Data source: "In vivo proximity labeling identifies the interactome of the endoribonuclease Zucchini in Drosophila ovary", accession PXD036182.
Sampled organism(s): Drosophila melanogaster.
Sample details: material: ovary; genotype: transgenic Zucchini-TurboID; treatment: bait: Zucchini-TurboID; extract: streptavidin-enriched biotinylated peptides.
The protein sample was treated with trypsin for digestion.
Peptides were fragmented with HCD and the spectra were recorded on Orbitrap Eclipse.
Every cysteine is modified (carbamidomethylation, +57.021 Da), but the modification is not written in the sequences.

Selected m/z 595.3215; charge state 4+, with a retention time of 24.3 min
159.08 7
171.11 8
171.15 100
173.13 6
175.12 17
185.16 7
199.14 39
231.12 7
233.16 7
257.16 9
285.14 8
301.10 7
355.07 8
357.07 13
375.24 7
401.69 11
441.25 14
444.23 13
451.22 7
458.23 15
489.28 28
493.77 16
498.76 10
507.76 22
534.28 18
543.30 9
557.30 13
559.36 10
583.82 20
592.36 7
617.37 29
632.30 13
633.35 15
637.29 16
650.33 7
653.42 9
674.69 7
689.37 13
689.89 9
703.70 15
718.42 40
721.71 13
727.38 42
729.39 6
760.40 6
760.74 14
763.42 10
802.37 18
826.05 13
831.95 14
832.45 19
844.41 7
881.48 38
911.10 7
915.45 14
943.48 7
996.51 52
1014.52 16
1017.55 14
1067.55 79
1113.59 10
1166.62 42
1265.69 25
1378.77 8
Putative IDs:
1. VVASCAKHFIVVADYTKNSIR | 99%
Modified residues: only the fixed ones; Calculated monoisotopic mass: 2377.2576 Da; Mass error: -0.3 ppm; Explained intensity: 69%; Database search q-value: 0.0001; Precursor neutral mass: 2377.257 Da
Matched peaks: 171.15 = a2; 1067.55 = y9; 996.51 = y8; 1166.62 = y10; 727.38 = y19+++; 718.42 = y6; 199.14 = b2; 881.48 = y7; 617.37 = y5; 489.28 = y4; 1265.69 = y11; 583.82 = y10++; 832.45 = y14++ 13C; 534.28 = y9++; 175.12 = y1; 633.35 = y11++; 703.70 = y18+++; 441.25 = y7++; 831.95 = y14++; 760.74 = y20+++ 13C; 557.30 = b10++; 498.76 = y8++; 763.42 = y13++; 1113.59 = b10; 689.89 = y12++; 1378.77 = y12; 285.14 = HF internal; 171.11 = VA internal; 674.69 = y17+++; 159.08 = AS internal; 375.24 = y3; 760.40 = y20+++